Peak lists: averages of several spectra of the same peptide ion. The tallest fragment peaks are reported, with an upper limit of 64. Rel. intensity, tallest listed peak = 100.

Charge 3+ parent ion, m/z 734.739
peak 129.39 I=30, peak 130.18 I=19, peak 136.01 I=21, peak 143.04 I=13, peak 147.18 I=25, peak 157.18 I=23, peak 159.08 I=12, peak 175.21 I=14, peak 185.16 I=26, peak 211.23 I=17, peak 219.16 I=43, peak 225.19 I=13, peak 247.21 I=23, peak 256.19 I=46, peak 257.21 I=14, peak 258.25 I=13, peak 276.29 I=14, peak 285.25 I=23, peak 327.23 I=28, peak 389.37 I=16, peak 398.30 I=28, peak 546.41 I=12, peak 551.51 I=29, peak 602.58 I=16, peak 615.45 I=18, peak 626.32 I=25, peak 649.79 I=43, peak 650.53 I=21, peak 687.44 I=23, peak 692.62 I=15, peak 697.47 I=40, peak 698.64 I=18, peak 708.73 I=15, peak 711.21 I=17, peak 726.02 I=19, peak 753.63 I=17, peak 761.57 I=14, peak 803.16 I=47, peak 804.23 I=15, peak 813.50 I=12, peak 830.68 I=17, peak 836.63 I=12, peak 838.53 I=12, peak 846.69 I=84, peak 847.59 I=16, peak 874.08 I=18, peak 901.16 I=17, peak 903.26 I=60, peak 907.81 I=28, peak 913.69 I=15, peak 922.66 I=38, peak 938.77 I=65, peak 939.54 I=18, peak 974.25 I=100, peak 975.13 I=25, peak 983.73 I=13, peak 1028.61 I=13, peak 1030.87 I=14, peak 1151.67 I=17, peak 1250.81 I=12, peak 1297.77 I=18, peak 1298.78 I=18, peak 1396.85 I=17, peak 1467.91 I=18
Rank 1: AAIAALSHAVAERPFPPNLEK
Probability correct: 99%
Also possible: none
Modified residues: none
Assigned peaks: 143.04 -> b2, 147.18 -> y1, 256.19 -> b3, 276.29 -> y2, 327.23 -> b4, 389.37 -> y3, 398.30 -> b5, 602.58 -> y16^3, 626.32 -> y17^3, 649.79 -> y11^2 or y18^3, 687.44 -> y19^3, 697.47 -> y6, 698.64 -> y6 M+1, 711.21 -> y20^3, 753.63 -> b15^2, 803.16 -> y14^2, 846.69 -> y15^2, 903.26 -> y16^2, 907.81 -> b18^2, 938.77 -> y17^2, 974.25 -> y18^2, 1028.61 -> b20^2, 1030.87 -> y19^2, 1297.77 -> y11, 1298.78 -> y11 M+1, 1396.85 -> y12, 1467.91 -> y13

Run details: Organism of origin: Zea mays. The fragments were produced by HCD. Expect fragment mass errors of up to 0.5 m/z.